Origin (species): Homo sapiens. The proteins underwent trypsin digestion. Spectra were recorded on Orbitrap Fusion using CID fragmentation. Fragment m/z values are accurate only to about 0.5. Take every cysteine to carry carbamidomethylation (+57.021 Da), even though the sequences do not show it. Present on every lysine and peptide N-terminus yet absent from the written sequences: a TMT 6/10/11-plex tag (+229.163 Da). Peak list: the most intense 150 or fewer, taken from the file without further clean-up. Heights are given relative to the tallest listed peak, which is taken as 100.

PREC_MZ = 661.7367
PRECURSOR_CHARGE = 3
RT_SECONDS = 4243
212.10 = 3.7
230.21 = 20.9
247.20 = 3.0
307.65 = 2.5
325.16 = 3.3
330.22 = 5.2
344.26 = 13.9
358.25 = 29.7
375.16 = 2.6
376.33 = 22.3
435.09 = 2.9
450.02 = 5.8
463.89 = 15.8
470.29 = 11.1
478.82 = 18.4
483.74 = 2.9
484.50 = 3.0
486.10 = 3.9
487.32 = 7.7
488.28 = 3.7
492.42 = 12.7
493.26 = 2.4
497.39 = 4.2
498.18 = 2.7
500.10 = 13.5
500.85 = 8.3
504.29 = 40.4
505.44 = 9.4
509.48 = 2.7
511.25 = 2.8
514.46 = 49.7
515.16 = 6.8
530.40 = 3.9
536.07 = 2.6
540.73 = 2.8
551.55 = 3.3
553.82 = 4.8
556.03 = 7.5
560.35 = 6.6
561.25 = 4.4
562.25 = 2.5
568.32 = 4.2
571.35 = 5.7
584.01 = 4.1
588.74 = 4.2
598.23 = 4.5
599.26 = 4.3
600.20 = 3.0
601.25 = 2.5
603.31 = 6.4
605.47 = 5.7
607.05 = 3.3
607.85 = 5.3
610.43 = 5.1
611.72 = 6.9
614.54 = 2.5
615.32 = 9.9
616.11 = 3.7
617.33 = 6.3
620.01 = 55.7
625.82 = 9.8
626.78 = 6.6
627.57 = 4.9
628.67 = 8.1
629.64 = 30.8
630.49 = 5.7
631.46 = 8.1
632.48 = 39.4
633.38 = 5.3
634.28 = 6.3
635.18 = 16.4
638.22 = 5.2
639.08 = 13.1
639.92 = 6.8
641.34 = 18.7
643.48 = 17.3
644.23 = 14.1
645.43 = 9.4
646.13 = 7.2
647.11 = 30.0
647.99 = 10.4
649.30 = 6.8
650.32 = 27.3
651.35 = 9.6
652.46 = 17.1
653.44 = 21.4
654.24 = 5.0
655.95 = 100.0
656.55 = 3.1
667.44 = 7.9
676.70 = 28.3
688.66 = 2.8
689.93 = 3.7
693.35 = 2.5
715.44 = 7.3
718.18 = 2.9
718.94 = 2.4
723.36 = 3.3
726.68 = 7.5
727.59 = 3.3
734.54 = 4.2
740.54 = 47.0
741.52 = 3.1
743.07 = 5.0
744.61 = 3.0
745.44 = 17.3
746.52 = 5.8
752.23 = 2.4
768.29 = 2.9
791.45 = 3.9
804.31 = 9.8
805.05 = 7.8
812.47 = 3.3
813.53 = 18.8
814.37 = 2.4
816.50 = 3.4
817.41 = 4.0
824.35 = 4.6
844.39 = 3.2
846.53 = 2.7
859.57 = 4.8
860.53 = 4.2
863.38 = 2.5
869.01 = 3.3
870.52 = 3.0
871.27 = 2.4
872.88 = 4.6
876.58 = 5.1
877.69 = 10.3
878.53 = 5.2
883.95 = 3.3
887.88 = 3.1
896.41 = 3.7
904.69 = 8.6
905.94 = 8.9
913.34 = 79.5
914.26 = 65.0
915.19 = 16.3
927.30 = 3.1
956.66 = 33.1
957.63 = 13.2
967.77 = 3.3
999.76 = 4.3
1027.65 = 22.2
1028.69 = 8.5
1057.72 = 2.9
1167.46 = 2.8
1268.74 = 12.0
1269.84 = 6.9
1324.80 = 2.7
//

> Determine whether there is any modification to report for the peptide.
No, none.

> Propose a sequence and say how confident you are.
1. QKPGGTPNLQQK, 0.99

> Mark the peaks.
y1 = 376.33, b5++ = 463.89, y6++ = 478.82, y2 = 504.29, y2 isotope = 505.44, b6++ = 514.46, y3-NH3 = 615.32, b8++ = 620.01, y3 = 632.48, y3 isotope = 633.38, y10++ = 635.18, p-H2O+++ = 655.95, b9++ = 676.70, b2 = 715.44, b10++ = 740.54, y4 = 745.44, y4 isotope = 746.52, b3 = 812.47, y11++ = 813.53, y5 = 859.57, y6 = 956.66, y6 isotope = 957.63, b6 = 1027.65, b6 isotope = 1028.69, y7 = 1057.72, y10 = 1268.74, y10 isotope = 1269.84